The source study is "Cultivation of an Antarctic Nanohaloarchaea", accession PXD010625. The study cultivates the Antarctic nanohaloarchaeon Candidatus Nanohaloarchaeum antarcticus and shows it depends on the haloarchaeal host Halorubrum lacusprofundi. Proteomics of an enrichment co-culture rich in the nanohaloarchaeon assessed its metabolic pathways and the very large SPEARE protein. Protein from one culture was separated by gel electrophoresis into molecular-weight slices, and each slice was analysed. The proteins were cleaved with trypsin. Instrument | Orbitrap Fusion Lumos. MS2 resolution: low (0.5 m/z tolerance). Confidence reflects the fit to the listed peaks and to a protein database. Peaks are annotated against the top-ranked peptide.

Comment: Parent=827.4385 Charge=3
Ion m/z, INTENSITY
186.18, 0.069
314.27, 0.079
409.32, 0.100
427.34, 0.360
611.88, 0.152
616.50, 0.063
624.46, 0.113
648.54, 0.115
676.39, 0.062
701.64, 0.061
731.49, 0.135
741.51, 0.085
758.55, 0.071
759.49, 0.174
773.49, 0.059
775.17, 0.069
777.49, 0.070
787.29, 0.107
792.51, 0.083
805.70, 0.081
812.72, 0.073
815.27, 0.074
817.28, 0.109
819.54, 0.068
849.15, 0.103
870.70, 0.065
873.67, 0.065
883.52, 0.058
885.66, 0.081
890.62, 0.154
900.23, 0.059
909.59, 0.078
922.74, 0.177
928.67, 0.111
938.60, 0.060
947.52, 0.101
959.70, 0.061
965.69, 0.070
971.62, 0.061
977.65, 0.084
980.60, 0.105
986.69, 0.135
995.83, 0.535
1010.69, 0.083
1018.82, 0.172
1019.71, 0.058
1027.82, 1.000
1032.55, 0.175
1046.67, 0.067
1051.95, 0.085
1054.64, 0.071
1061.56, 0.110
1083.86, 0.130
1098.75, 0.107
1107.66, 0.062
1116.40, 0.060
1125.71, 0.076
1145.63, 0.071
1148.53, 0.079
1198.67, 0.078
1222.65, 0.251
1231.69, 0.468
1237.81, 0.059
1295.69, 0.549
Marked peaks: -
Peptide: unknown
Measured neutral mass: 2479.294 Da